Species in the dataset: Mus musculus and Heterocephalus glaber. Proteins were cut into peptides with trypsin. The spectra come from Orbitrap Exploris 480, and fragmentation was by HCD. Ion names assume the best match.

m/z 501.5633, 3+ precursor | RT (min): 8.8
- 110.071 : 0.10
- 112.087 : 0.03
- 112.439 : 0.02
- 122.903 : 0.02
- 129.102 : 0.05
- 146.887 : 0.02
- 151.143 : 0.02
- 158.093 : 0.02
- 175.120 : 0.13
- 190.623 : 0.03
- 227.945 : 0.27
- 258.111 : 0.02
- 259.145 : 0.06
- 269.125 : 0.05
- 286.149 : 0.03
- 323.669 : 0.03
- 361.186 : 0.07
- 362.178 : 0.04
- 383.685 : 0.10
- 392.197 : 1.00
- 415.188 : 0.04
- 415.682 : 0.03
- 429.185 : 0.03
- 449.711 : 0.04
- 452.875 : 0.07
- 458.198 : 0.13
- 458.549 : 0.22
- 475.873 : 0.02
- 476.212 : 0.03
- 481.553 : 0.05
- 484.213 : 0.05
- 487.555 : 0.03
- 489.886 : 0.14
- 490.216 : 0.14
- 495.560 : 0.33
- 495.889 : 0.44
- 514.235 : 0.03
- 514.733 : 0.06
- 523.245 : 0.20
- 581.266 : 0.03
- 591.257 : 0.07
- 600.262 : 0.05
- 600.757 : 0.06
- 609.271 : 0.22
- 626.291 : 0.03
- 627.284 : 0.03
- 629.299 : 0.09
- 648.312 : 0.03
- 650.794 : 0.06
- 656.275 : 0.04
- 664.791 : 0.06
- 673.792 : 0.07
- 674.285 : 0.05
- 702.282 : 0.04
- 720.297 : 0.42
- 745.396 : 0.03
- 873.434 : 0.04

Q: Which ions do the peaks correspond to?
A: y1 = 175.120 | y3 = 361.186 | y4^2 = 259.145 | y5^2 = 323.669 | y6^2 = 392.197 | y7^2 = 449.711 | y8^2 = 523.245 | y10^2 = 609.271 | y11^3 = 458.549 | b2 = 286.149 | b4 = 458.198 | b6 = 720.297 | b7^2 = 429.185 | b10^2 = 600.262 | b11^2 = 664.791 | y1-NH3 = 158.093 | y5-NH3 = 629.299 | y6-NH3^2 = 383.685 | y8-H2O^2 = 514.235 | y8-NH3^2 = 514.733 | y10-NH3^2 = 600.757 | b2-NH3 = 269.125 | b6-H2O = 702.282 | b10-H2O^2 = 591.257 | b11-NH3^2 = 656.275 | precursor-H2O^3 = 495.560 | precursor-NH3^3 = 495.889 | immonium H = 110.071 | immonium R-NH3 = 112.087

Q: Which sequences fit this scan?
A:
#1 ERGDFN[+0.9840]HERGER [99%]